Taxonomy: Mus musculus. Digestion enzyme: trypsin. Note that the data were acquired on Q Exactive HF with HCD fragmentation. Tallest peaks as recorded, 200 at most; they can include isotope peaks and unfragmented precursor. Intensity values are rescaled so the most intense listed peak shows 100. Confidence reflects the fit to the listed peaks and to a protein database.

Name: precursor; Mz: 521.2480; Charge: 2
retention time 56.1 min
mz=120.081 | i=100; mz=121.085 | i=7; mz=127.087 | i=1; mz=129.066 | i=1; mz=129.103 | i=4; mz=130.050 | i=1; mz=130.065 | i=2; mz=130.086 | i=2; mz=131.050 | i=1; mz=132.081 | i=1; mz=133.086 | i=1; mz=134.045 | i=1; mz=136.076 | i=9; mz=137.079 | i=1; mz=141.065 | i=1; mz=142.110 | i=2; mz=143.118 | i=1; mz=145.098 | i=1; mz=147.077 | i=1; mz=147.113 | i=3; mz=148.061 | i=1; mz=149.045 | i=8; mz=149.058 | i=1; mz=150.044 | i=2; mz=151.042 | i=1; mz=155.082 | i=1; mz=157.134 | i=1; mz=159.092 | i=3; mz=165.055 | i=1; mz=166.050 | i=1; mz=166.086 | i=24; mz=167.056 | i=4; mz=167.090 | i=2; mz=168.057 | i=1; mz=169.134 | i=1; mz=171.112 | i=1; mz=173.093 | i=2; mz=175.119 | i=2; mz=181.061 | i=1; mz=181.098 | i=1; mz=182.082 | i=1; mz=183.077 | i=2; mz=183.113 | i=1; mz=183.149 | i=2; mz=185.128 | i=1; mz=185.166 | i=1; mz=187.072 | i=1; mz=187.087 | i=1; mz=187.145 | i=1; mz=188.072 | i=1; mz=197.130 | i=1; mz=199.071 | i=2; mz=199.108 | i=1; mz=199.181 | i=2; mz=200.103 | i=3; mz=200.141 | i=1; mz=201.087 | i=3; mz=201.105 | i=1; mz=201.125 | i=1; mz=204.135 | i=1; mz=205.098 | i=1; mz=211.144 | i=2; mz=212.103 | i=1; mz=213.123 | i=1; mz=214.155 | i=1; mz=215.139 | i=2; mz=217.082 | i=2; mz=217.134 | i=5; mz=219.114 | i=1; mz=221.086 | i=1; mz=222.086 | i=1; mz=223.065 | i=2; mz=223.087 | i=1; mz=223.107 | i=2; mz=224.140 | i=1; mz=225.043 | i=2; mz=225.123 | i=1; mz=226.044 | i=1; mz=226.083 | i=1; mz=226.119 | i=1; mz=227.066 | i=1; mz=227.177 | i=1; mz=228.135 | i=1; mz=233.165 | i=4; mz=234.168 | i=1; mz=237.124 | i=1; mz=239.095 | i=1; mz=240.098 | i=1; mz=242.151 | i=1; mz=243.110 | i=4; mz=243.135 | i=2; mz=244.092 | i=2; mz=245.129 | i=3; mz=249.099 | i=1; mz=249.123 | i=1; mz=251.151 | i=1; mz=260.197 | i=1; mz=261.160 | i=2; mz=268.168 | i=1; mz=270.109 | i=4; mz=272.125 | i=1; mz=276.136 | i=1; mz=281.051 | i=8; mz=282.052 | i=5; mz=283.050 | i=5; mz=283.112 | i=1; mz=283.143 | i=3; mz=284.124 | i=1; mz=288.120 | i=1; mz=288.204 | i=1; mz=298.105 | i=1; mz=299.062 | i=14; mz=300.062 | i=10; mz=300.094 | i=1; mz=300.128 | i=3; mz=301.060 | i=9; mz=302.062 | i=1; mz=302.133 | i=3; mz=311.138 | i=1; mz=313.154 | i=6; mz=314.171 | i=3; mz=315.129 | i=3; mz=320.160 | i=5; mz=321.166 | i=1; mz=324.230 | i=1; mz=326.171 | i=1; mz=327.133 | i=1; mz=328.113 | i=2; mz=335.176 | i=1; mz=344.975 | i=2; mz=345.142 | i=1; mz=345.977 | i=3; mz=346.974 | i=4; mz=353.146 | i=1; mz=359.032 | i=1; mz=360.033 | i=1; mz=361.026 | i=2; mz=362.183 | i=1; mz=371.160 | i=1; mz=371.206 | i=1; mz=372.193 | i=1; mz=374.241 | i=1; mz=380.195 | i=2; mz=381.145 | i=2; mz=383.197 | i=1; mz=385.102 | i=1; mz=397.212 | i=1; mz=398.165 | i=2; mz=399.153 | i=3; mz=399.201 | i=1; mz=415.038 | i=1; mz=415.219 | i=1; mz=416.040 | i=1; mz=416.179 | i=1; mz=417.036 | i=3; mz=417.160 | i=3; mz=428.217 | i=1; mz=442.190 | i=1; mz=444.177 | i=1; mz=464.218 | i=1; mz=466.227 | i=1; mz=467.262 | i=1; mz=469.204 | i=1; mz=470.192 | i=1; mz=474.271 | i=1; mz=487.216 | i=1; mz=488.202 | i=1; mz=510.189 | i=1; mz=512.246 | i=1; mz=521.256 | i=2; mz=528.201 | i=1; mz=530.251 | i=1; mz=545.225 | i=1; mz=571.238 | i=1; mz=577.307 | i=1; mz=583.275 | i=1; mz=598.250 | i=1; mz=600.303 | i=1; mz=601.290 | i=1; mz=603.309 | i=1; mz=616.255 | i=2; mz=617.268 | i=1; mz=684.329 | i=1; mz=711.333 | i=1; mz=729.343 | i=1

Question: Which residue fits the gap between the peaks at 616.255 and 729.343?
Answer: Observed 113.088, residue mass 113.084, matched to leucine or isoleucine (L/I).

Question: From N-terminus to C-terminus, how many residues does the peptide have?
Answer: A total of 9 residues.

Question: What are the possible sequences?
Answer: AQDTAELFF
Estimated probability: 0.95

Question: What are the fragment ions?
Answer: immonium F at 120.081, y(1) at 166.086, immonium F iso1 at 121.085, y(2) at 313.154, internal LF-CO at 233.165, internal DTA-H2O at 270.109, b(2) at 200.103, internal DTAE at 417.160, internal AE at 201.087, internal AEL at 314.171, b(4)-NH3 at 399.153, b(3) at 315.129, internal TAE at 302.133, b(2)-NH3 at 183.077, internal TA at 173.093, internal DT at 217.082, internal EL-CO at 215.139, b(6) at 616.255, y(1) iso1 at 167.090, internal EL at 243.135, internal QD at 244.092, internal DT-H2O at 199.071, b(4)-H2O at 398.165, internal LF at 261.160, internal DTA at 288.120, internal TA-H2O at 155.082, internal TA-CO at 145.098, b(3)-NH3 at 298.105, b(6)-H2O at 598.250, precursor-H2O^2 at 512.246, b(5) at 487.216, b(5)-H2O at 469.204, b(4) at 416.179, internal QDT at 345.142, b(7) at 729.343, b(7)-H2O at 711.333, internal TAE-H2O at 284.124, internal EL-H2O at 225.123, internal TAEL at 415.219, b(2) iso1 at 201.105, internal LF-CO iso1 at 234.168, b(5)-NH3 at 470.192

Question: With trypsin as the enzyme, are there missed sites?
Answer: No site was missed.

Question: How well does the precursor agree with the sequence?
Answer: The calculated m/z is 521.2480, so the error is 0.0 ppm.

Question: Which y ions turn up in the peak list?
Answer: y1 and y2.

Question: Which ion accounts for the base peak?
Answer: For m/z 120.081, the assignment is immonium F: the immonium ion of phenylalanine.